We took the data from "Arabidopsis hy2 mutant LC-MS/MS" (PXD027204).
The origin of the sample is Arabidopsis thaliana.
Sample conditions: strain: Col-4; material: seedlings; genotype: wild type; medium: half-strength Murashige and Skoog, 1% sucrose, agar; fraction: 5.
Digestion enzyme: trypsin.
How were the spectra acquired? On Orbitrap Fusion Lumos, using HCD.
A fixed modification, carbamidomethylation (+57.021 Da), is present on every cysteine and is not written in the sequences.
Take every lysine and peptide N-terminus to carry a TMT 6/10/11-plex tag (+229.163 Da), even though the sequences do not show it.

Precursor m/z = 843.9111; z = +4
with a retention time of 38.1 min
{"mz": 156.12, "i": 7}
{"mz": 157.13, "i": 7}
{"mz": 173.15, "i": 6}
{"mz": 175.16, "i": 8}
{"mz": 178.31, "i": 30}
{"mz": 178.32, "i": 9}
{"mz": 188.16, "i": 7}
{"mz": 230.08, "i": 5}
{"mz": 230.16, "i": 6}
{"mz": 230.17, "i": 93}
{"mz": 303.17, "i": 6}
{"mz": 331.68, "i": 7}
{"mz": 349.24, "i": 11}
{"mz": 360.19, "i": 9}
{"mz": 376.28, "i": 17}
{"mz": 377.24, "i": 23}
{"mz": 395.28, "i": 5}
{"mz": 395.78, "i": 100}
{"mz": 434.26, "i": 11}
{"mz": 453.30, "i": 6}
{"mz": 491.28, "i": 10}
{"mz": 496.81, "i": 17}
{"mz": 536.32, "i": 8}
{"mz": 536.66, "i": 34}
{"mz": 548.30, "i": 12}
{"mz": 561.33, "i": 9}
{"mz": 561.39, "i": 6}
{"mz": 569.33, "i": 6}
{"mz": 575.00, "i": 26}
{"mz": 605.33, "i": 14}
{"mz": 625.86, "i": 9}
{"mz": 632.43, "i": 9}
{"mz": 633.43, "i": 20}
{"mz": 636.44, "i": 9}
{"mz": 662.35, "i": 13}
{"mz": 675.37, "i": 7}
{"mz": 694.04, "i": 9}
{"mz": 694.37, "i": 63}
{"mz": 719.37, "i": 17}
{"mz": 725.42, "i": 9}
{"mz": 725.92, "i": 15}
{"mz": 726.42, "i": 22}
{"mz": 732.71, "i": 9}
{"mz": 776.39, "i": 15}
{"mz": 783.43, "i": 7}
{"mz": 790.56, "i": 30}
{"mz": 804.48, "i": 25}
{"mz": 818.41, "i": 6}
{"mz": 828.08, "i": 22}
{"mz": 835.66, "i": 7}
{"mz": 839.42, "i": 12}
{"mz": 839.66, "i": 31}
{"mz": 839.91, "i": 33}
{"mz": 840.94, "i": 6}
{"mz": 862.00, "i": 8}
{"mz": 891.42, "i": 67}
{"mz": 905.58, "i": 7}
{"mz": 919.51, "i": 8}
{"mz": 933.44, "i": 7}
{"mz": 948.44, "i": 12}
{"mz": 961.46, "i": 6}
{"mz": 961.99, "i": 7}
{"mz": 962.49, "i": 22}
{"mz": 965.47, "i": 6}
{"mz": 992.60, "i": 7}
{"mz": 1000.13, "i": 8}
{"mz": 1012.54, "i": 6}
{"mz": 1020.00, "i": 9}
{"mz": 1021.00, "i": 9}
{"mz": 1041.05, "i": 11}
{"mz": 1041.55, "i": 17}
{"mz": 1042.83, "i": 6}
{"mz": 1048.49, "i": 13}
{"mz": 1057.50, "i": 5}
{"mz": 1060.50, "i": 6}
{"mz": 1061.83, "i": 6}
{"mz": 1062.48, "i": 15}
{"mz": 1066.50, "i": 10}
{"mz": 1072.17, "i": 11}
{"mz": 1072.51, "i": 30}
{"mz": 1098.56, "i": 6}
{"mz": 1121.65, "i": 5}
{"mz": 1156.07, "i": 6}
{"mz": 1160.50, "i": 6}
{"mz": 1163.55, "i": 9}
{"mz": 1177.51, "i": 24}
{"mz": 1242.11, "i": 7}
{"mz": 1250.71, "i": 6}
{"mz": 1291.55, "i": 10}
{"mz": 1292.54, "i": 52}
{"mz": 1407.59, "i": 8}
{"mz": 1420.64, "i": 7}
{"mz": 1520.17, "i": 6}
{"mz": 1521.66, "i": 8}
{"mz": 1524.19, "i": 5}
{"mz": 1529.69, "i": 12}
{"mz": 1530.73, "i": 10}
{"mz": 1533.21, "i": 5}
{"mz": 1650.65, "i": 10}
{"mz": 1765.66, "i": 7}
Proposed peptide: FGGGGGGGDGNDDGGEDDKEESDGKK (prob. 0.99)
Mods: only the fixed ones
Formula: C127[13C]16H222N34[15N]4O55
Calculated mass: 3371.6161 Da
Backbone bonds with an ion: 23 of 25
Observed mass: 3371.615 Da
Interpreted peaks: 230.08 ND internal; 230.17 intact tag; 349.24 a1; 376.28 y1; 377.24 b1; 395.78 y3++; 434.26 b2; 453.30 y4++; 491.28 b3; 496.81 y5++; 536.66 y8+++; 548.30 b4; 561.33 y6++; 575.00 y9+++; 605.33 b5; 625.86 y7++; 662.35 b6; 675.37 y12+++; 694.37 y13+++; 719.37 b7; 732.71 y14+++; 776.39 b8; 790.56 y3; 804.48 y8++; 828.08 y17+++; 839.42 precursor-H2O++++; 839.66 precursor-NH3++++; 839.91 precursor-NH3++++ 13C; 862.00 y9++; 891.42 b9; 905.58 y4; 919.51 y10++; 948.44 b10; 961.46 y23+++; 1012.54 y12++; 1041.05 y13++; 1041.55 y13++ 13C; 1062.48 b11; 1098.56 y14++; 1121.65 y6; 1156.07 y15++; 1177.51 b12; 1250.71 y7; 1292.54 b13; 1650.65 b17; 1765.66 b18